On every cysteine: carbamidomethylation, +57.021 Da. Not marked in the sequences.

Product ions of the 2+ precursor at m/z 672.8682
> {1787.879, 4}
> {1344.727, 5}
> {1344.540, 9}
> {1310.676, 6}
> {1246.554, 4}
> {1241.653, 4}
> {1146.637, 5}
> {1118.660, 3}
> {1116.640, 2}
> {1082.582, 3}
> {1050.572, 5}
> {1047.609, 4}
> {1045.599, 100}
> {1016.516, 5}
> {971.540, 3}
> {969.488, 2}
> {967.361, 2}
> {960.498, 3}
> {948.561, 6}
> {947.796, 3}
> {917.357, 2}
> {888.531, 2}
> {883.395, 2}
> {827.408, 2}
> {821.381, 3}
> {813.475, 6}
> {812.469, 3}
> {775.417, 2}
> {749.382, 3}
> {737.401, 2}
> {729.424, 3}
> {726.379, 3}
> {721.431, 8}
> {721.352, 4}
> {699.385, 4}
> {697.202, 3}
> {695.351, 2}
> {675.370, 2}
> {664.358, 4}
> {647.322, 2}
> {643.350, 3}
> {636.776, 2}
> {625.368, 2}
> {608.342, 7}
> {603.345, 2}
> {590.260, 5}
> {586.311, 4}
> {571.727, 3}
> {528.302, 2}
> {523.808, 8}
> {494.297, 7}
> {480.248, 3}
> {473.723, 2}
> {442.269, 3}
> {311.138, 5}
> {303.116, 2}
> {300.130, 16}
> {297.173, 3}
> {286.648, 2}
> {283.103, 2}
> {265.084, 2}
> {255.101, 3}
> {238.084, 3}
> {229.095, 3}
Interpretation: NNAPGGIINFISK 99%
Modified residues: none; Mass error: +1.6 ppm; Matched intensity: 48%; Cleavages seen: 6 of 12; Measured neutral mass: 1343.722 Da; Residues whose order the peaks leave open: G5-I7, F10-K13
Marked peaks:
b2 229.095
b3-NH3 283.103
b3 300.130
y4 494.297
y5 608.342
parent-NH3++ 664.358
y6 721.431
b8 737.401
y9 948.561
y10 1045.599
y11 1116.640
parent 1344.727

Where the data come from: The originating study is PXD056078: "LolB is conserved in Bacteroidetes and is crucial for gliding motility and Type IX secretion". Organism(s): Flavobacterium johnsoniae. The digestion used trypsin. Mass spectrometer: timsTOF Pro.